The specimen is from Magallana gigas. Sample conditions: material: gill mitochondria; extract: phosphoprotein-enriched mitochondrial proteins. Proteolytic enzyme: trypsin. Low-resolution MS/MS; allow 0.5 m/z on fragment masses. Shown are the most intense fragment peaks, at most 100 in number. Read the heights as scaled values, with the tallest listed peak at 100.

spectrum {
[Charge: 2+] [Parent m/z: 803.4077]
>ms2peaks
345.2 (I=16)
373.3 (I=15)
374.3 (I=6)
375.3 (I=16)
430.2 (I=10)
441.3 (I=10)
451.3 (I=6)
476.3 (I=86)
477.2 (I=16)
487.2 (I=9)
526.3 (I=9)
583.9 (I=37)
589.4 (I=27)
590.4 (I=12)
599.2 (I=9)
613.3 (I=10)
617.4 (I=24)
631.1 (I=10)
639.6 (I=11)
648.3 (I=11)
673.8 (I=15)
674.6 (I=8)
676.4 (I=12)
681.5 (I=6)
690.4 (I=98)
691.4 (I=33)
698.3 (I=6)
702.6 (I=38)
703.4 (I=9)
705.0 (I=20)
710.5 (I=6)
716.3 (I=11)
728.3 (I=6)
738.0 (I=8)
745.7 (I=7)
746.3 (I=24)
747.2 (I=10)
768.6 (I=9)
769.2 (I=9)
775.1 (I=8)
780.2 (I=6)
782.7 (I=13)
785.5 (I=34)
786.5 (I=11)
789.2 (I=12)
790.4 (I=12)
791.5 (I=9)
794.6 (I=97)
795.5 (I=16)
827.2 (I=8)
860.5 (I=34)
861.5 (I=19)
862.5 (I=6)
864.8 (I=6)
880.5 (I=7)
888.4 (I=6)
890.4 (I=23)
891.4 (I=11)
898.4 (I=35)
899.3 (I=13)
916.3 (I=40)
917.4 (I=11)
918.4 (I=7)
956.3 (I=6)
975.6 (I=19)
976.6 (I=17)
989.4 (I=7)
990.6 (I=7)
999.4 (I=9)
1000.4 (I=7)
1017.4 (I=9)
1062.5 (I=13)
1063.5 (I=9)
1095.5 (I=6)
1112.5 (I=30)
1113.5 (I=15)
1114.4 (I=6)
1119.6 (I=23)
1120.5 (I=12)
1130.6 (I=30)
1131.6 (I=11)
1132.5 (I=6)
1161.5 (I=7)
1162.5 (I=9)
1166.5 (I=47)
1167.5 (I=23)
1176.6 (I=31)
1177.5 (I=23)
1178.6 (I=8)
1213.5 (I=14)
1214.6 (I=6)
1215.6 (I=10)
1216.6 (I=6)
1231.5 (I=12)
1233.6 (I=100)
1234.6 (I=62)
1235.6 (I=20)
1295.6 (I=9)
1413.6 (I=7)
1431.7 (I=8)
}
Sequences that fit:
1. DSGIGGGSDGITITSIR, probability 99%
Modified residues: none; Elemental formula: C65H112N20O27; Precursor mass error: +0.2 ppm; Intensity explained: 68%; Backbone bonds with an ion: 12 of 16; Neutral mass: 1604.801 Da; Stretches of unproven order: D1-S2, G3-I4, G10-I11, S15-I16
Peak labels: 345.2 -> a4 | 373.3 -> b4 | 375.3 -> y3 | 430.2 -> b5 | 476.3 -> y4 | 477.2 -> y4 M+1 | 487.2 -> b6 | 526.3 -> b7-H2O | 589.4 -> y5 | 590.4 -> y5 M+1 | 613.3 -> b8-H2O | 617.4 -> y13^2+ | 631.1 -> b8 | 690.4 -> y6 | 691.4 -> y6 M+1 | 702.6 -> y15^2+ | 728.3 -> b9-H2O | 746.3 -> b9 | 747.2 -> b9 M+1 | 785.5 -> y7-H2O | 794.6 -> precursor-H2O^2+ | 860.5 -> y8 | 861.5 -> y8 M+1 | 888.4 -> a11 | 898.4 -> b11-H2O | 899.3 -> b11-H2O M+1 | 916.3 -> b11 | 917.4 -> b11 M+1 | 975.6 -> y9 | 989.4 -> a12 | 999.4 -> b12-H2O | 1017.4 -> b12 | 1062.5 -> y10 | 1063.5 -> y10 M+1 | 1112.5 -> b13-H2O | 1113.5 -> b13-H2O M+1 | 1119.6 -> y11 | 1120.5 -> y11 M+1 | 1130.6 -> b13 | 1131.6 -> b13 M+1 | 1176.6 -> y12 | 1177.5 -> y12 M+1 | 1213.5 -> b14-H2O | 1214.6 -> b14-H2O M+1 | 1231.5 -> b14 | 1233.6 -> y13 | 1234.6 -> y13 M+1 | 1413.6 -> b16-H2O | 1431.7 -> b16